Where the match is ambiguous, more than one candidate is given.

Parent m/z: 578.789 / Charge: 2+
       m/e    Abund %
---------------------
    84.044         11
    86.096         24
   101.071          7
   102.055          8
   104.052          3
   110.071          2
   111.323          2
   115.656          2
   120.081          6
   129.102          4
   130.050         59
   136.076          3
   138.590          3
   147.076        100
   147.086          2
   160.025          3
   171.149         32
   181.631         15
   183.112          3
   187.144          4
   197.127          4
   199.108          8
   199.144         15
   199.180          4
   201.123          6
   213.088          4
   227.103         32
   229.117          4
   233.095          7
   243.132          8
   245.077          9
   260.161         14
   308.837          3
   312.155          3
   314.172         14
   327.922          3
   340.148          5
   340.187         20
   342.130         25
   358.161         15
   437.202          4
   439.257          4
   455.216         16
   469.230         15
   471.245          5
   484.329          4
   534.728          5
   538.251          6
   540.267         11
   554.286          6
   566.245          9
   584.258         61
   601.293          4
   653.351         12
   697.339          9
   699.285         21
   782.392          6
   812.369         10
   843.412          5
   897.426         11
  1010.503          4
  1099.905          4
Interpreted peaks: imm E-H2O at 84.044; imm L/I at 86.096; imm Q at 101.071; imm E at 102.055; y1-NH3 at 130.050; y1 at 147.076; a2 at 171.149; int. PE-CO at 199.108; b2 at 199.144; int. DL-CO at 201.123; int. DP at 213.088; int. PE at 227.103; int. DL at 229.117; y2-NH3 at 243.132; int. ED at 245.077; y2 at 260.161; int. VDP at 312.155; b3 at 314.172; int. PEL at 340.187; int. DPE at 342.130; y3-NH3 at 358.161; int. DPEL at 455.216; int. PELE at 469.230; int. LEDL at 471.245; b5 at 540.267; int. PELED at 584.258; b6 at 653.351; int. PELEDL at 697.339; b7 at 782.392; y7 at 843.412; b8 at 897.426; b9 at 1010.503
Peptide matches: {"VVDPELEDLQ": 0.99}
Modified residues: none; Explained intensity: 78%; Bond coverage: 7 of 9; Measured neutral mass: 1155.563 Da; Peptide ends: one end was not made by the enzyme; Order taken from the database: P4-E5

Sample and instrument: The origin of the sample is Arabidopsis thaliana. Recorded for this sample: genotype: DCS3 overexpression (HA tag); treatment: immunoprecipitation bait DCS3 (HA tag). The enzyme used for digestion was trypsin. Instrument: Orbitrap Fusion, HCD.